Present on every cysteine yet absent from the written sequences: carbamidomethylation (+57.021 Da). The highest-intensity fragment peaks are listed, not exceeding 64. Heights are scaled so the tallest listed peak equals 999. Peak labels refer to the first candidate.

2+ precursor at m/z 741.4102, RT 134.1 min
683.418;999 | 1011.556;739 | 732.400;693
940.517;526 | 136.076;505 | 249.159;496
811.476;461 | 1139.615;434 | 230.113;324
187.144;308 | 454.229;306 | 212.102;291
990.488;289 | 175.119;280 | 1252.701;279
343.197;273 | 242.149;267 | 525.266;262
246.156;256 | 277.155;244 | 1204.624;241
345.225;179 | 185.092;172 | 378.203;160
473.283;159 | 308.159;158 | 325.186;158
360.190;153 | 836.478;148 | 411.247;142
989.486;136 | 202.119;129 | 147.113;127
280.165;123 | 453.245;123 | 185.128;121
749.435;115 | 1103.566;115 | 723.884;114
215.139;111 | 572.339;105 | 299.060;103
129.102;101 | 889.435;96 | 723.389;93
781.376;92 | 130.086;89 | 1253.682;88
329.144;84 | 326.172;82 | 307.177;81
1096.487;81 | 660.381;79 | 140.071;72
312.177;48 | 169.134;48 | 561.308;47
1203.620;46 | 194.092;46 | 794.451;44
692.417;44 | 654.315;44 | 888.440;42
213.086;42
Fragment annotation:
m/z 683.42: y6
m/z 1011.56: y9
m/z 732.40: parent-H2O 2+
m/z 940.52: y8
m/z 811.48: y7
m/z 1139.62: y10
m/z 230.11: b2
m/z 187.14: TL-CO internal
m/z 454.23: b4-NH3
m/z 212.10: b2-H2O
m/z 175.12: y1
m/z 1252.70: y11
m/z 343.20: b3
m/z 242.15: LQ internal
m/z 525.27: b5-NH3
m/z 246.16: y2
m/z 345.23: y3
m/z 473.28: y4
m/z 325.19: b3-H2O
m/z 202.12: a2
m/z 453.25: b4-H2O
m/z 215.14: TL internal
m/z 781.38: b7-H2O
m/z 329.14: QAE internal
m/z 326.17: b3-NH3
m/z 561.31: y10-H2O 2+
m/z 794.45: y7-NH3
m/z 654.32: b6-NH3
m/z 213.09: b2-NH3
Top candidate: QTLQAEQPLQVAR (prob. 99%)
Calculated mass: 1480.7998 Da
Share of listed intensity explained: 62%
Bond coverage: 10 of 12
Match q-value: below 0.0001
Source protein: 26S proteasome regulatory subunit 7 (TRIADDRAFT_37893, B3S088)
Residues: 86-98
Measured neutral mass: 1480.806 Da

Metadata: Derived from Trichoplax sp. H2. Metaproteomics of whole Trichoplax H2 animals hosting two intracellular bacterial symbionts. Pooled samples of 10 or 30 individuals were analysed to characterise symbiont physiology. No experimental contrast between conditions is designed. Sample conditions: material: whole animals. The digest was prepared with trypsin. The instrument was Q Exactive, and the fragmentation method was HCD.